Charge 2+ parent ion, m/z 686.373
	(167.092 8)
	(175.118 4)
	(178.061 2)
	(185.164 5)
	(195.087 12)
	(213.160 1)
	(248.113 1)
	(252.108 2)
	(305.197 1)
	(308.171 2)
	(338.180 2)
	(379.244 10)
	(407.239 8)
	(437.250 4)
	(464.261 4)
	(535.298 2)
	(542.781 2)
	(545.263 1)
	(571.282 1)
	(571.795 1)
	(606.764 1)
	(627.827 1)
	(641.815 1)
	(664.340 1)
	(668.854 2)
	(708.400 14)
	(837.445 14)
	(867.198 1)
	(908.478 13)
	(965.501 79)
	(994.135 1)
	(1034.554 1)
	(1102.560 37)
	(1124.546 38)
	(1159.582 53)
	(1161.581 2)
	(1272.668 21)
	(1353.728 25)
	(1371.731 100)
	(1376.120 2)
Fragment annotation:
mz,ion
175.118,y1
338.180,y2
437.250,y3
708.400,y6
837.445,y7
908.478,y8
965.501,y9
1102.560,y10
1159.582,y11
1272.668,y12
213.160,b2
407.239,b4
464.261,b5
535.298,b6
664.340,b7
1034.554,b11
542.781,y10-H2O^2
627.827,y12-H2O^2
185.164,a2
379.244,a4
1371.731,precursor
167.092,internal GH-CO
195.087,internal GH
252.108,internal GHG
308.171,internal LGH
Proposed peptide: VLGHGAEGTIVYR (0.99)
Mods: none; Molecular formula: C61H98N18O18; Monoisotopic mass: 1370.7306 Da; Cleavages seen: 10 of 12; Termini: one end was not made by the enzyme; Stretches of unproven order: G8-I10

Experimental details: Source species: Homo sapiens. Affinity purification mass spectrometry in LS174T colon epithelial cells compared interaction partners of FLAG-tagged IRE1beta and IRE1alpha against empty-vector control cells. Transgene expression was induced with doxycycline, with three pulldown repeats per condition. The sample: strain: LS174T; material: colon epithelial cell line. Digested with trypsin. Run on Q Exactive. Fragment peaks have been charge-reduced to 1+ wherever their charge could be determined.